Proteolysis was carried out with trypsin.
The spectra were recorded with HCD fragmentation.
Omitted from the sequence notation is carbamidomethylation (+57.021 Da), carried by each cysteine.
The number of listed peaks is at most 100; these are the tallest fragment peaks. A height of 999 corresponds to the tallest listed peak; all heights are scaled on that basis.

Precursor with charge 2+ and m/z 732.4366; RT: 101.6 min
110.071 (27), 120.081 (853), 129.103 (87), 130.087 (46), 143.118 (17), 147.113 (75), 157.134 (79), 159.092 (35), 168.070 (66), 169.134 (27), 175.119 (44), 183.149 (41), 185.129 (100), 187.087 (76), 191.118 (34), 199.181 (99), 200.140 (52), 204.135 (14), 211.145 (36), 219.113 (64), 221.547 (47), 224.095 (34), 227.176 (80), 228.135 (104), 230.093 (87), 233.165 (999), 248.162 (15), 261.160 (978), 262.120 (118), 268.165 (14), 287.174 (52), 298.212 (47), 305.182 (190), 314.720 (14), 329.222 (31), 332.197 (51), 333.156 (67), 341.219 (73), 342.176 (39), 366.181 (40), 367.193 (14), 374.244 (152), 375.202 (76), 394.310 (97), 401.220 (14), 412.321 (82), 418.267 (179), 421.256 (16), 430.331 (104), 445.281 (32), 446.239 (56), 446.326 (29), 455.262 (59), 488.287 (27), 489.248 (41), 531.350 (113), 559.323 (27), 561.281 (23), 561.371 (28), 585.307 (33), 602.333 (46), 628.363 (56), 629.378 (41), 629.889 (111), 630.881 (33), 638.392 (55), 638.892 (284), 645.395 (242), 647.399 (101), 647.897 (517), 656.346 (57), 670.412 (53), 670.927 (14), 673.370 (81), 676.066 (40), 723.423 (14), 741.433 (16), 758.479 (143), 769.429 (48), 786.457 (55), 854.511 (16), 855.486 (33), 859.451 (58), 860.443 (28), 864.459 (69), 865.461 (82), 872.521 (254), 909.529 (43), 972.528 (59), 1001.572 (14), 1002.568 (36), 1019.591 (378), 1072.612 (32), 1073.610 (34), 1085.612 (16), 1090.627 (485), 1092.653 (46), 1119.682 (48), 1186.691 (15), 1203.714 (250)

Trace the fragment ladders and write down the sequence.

Precursor m/z 732.4366, charge 2+, neutral mass 1462.859 Da.

Start at 19.018 (water plus a proton) and follow the y series from the C-terminus:
y1 147.113: +128.095 = K
y2 248.162: +101.049 = T
y3 305.182: +57.020 = G
y4 418.267: +113.085 = L/I
y5 531.350: +113.083 = L/I
y6 645.395: +114.045 = N
y7 758.479: +113.084 = L/I
y8 872.521: +114.042 = N
y9 1019.591: +147.070 = F
y10 1090.627: +71.036 = A
y11 1203.714: +113.087 = L/I
Gap between the last y ion and the whole peptide (MH+): 260.15 = possibly F + L/I

Series: b; read from: N-terminus; start: a proton (1.007):
b2 261.160: +260.153 = possibly F + L/I
b3 374.244: +113.084 = L/I
b4 445.281: +71.037 = A

Combined: <gap 260.153>LAFNLNLLGTK. These steps give only the mass of each gap. Any L could be I.

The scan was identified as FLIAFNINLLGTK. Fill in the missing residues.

The gap of 260.153 is FL, calculated 260.152.
The peptide's calculated mass is 1462.855 Da.

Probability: 0.99
Fragment matches:
  233.17 a2
  261.16 b2
  120.08 immonium F
  1090.63 y10
  1019.59 y9
  872.52 y8
  1203.71 y11
  645.40 y6
  305.18 y3
  418.27 y4
  374.24 b3
  758.48 y7
  262.12 FN internal
  531.35 y5
  228.14 NI internal
  185.13 IA internal
  199.18 LI-CO internal
  129.10 y1-H2O
  227.18 LI internal
  157.13 IA-CO internal
  375.20 FNI internal
  147.11 y1
  341.22 INL internal
  333.16 AFN internal
  219.11 AF internal
  455.26 NINL internal
  628.36 y6-NH3
  446.24 IAFN internal
  287.17 y3-H2O
  200.14 NI-CO internal
  332.20 IAF internal
  298.21 LIA internal
  130.09 y1-NH3
  489.25 FNIN internal
  342.18 NIN internal
  1002.57 y9-NH3
  191.12 AF-CO internal
  1073.61 y10-NH3
  1072.61 y10-H2O
  445.28 b4
  854.51 y8-H2O
  248.16 y2
  1186.69 y11-NH3
  723.42 precursor-H2O++
  1001.57 y9-H2O